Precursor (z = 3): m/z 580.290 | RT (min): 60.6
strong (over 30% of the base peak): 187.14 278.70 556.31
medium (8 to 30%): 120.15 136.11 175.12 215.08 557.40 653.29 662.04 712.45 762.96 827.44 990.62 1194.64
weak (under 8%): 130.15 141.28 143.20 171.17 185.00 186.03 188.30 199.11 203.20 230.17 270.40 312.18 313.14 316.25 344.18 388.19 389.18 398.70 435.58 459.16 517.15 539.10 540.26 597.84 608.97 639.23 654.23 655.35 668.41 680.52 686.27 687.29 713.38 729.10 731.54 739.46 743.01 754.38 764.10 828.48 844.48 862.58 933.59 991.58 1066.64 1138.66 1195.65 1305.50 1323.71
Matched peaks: 556.31 y4 | 187.14 a2 | 278.70 y4²⁺ | 712.45 y6 | 215.08 b2 | 557.40 y4 M+1 | 990.62 y8 | 136.11 immonium Y | 653.29 y11-NH3²⁺ or y11-H2O²⁺ | 175.12 y1 | 762.96 y13²⁺ | 827.44 y7 | 1194.64 y10 | 120.15 immonium F | 662.04 y11²⁺ | 312.18 y2 | 713.38 y6 M+1 | 597.84 y10²⁺ | 316.25 b3 | 230.17 y3²⁺ | 1195.65 y10 M+1 | 991.58 y8 M+1 | 828.48 y7 M+1
ID: TLTTQGFYDGVPFHR
Conf.: 99%
Mods: none
Calculated monoisotopic mass: 1737.8475 Da
Cleavages seen: 11 of 14
Protein match: Peptidyl-prolyl cis-trans isomerase (ppiB, A0A1S1P3R2)
Protein's organism: Methylorubrum extorquens
Neutral mass: 1737.848 Da
Order not fixed by the main ion series: T1-L2, G6-F7, G10-V11

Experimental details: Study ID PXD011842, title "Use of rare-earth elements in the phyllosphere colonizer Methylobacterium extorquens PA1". This sample is of Methylorubrum extorquens PA1 origin. Conditions of this sample: strain: PA1; material: bacterial cells. Cleaved with trypsin. Spectra were acquired by HCD fragmentation; the instrument was Orbitrap Fusion. The fragment scans are low resolution (about ±0.5 m/z).